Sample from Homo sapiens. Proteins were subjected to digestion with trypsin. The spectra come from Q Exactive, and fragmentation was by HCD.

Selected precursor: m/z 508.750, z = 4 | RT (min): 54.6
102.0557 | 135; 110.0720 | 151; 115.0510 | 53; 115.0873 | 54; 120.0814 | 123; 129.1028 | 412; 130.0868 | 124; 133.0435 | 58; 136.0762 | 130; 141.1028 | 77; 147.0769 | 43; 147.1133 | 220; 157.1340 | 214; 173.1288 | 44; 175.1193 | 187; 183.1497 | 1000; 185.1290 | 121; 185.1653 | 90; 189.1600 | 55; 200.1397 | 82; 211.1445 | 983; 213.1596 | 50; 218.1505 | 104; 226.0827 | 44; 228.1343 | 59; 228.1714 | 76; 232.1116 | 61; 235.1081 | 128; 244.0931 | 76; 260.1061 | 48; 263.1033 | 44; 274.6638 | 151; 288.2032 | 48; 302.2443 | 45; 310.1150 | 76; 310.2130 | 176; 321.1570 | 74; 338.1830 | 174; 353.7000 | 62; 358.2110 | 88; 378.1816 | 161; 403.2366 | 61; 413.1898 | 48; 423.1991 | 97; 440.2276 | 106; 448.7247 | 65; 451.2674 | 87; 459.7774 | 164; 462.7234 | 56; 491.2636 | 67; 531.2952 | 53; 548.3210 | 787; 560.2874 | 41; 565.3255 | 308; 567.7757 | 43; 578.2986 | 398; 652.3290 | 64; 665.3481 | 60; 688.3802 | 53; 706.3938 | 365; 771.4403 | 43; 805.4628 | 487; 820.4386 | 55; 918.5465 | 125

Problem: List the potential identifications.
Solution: HGDIK[+114.0429]C[+57.0215]VLNEGM[+15.9949]PIYR
ID confidence: confident
Close rivals: none in contention

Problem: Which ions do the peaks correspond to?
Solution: {"175.1193": "y_1", "338.1830": "y_2", "451.2674": "y_3", "548.3210": "y_4", "274.6638": "y_4(2+)", "310.1150": "b_3", "423.1991": "b_4", "413.1898": "b_6(2+)", "462.7234": "b_7(2+)", "321.1570": "y_2-NH3", "531.2952": "y_4-NH3", "688.3802": "y_6-CH4SO", "567.7757": "b_9-NH3(2+)", "102.0557": "E immonium", "110.0720": "H immonium", "133.0435": "C(cam) immonium", "136.0762": "Y immonium"}